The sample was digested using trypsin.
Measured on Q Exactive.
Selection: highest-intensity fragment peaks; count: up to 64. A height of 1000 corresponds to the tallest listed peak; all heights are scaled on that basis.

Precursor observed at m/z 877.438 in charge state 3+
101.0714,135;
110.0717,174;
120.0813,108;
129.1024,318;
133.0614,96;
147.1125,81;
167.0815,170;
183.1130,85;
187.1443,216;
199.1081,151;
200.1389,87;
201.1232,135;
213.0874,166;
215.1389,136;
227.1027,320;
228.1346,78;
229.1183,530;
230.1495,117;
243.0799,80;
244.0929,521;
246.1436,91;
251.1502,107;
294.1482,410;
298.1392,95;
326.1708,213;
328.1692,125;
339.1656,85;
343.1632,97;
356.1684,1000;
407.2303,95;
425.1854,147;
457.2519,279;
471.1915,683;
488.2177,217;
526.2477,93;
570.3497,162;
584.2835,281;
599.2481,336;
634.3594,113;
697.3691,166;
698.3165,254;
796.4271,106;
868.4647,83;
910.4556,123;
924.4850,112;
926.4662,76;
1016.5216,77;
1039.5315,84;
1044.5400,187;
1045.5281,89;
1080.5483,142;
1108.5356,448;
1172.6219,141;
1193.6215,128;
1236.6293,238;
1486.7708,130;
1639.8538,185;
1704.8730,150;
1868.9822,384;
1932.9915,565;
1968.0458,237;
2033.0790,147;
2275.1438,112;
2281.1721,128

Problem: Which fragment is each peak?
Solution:
* 101.0714 = immonium Q
* 110.0717 = immonium H
* 120.0813 = immonium F
* 129.1024 = y1-18
* 147.1125 = y1
* 200.1389 = internal QV-28
* 201.1232 = internal LD-28
* 213.0874 = internal PD
* 228.1346 = internal QV
* 229.1183 = internal LD
* 230.1495 = y2-64
* 243.0799 = b2
* 244.0929 = internal DQ
* 251.1502 = internal HI
* 294.1482 = y2
* 328.1692 = a3
* 343.1632 = internal DQV
* 356.1684 = b3
* 407.2303 = y3
* 471.1915 = b4
* 488.2177 = internal MLDQ
* 599.2481 = b5
* 634.3594 = y5
* 698.3165 = b6
* 910.4556 = y15^2
* 1016.5216 = y17^2
* 1044.5400 = y9-64
* 1108.5356 = y9
* 1236.6293 = y10
* 1486.7708 = y12
* 1704.8730 = y14
* 1868.9822 = y16-64
* 1932.9915 = y16
* 1968.0458 = y17-64
* 2275.1438 = y19

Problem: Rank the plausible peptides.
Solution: (pyro)-QMLDQVLDAFHIKPDFDLNIM(ox)K
Estimated confidence: very high
Alternatives: n/a

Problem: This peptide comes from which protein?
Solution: UDP-N-acetylglucosamine 2-epimerase (mnaA, P39131), residues 44 to 65.